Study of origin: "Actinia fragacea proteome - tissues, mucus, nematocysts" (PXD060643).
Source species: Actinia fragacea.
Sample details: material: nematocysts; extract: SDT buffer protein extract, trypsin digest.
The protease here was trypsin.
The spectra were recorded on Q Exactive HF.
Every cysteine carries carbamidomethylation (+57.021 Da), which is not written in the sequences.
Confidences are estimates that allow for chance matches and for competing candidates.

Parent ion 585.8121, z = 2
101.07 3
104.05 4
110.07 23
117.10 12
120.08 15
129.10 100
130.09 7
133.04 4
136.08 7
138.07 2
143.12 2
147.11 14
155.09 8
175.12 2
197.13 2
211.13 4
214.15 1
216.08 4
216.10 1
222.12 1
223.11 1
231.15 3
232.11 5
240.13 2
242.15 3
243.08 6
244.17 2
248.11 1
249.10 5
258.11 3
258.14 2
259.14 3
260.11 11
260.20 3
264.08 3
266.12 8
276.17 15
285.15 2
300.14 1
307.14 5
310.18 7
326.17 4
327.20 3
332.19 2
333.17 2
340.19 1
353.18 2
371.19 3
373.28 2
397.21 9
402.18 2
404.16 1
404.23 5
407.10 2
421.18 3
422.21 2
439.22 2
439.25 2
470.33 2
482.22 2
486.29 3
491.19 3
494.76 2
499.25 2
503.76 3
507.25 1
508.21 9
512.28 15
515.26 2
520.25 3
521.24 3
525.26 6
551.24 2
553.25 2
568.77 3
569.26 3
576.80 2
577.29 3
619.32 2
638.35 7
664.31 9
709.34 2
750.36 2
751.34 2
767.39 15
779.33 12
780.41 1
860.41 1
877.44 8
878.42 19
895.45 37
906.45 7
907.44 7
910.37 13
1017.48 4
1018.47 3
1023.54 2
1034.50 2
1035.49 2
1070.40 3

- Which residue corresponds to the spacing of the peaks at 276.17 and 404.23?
  Subtraction gives 128.06, which matches the residue mass of glutamine (Q) (128.06).

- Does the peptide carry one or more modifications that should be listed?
  Modifications to report: none.

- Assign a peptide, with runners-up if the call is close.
  FKQELQSYK
P(correct): 99%

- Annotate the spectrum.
  y(1)-H2O 129.10, y(7) 895.45, y(7)-NH3 878.42, y(8)++ 512.28, b(2) 276.17, immonium F 120.08, y(6) 767.39, y(1) 147.11, y(3) 397.21, y(7)-H2O 877.44, y(5) 638.35, y(2) 310.18, immonium Y 136.08, y(1)-NH3 130.09, y(4) 525.26, b(3) 404.23, b(2)-NH3 259.14, internal-QEL 371.19, precursor-NH3++ 577.29, immonium Q 101.07, y(6)-NH3 750.36, y(8) 1023.54, y(7)-H2O++ 439.22, internal-QEL-H2O 353.18, b(4)-H2O 515.26, precursor-H2O++ 576.80, internal-QELQ 499.25, y(4)-H2O 507.25